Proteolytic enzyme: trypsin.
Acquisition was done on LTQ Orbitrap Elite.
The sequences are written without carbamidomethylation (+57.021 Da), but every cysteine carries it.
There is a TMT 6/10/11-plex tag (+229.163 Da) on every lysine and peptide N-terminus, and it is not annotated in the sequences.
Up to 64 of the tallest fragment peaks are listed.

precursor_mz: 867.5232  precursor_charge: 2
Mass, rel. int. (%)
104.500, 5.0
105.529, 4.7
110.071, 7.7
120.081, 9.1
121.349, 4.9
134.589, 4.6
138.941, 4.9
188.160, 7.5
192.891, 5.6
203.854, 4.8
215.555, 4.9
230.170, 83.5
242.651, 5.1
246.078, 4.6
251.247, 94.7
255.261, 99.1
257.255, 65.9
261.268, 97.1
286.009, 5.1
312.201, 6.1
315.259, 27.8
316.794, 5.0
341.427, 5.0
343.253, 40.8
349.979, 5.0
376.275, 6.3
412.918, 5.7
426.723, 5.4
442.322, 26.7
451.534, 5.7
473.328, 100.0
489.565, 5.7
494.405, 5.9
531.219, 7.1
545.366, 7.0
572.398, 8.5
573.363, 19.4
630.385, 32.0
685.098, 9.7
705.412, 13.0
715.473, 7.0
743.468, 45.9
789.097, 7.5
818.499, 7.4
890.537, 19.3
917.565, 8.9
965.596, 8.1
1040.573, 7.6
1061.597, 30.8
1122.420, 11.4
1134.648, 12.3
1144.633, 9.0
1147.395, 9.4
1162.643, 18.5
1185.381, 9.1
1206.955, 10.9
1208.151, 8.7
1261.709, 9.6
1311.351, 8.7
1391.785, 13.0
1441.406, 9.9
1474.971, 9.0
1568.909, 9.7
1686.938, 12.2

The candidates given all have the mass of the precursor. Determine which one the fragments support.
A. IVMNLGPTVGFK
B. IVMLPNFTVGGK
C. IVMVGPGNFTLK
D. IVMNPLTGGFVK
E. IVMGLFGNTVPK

IVMGLFGNTVPK, option E.

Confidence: almost certain
Annotation: immonium F (120.08) | intact tag (230.17) | a1 (315.26) | b1 (343.25) | y1 (376.28) | b2 (442.32) | y2 (473.33) | a3 (545.37) | y3 (572.40) | b3 (573.36) | b4 (630.39) | a5 (715.47) | b5 (743.47) | b6 (890.54) | b8 (1061.60) | a9 (1134.65) | b9-18 (1144.63) | b9 (1162.64) | b10 (1261.71) | y11 (1391.79)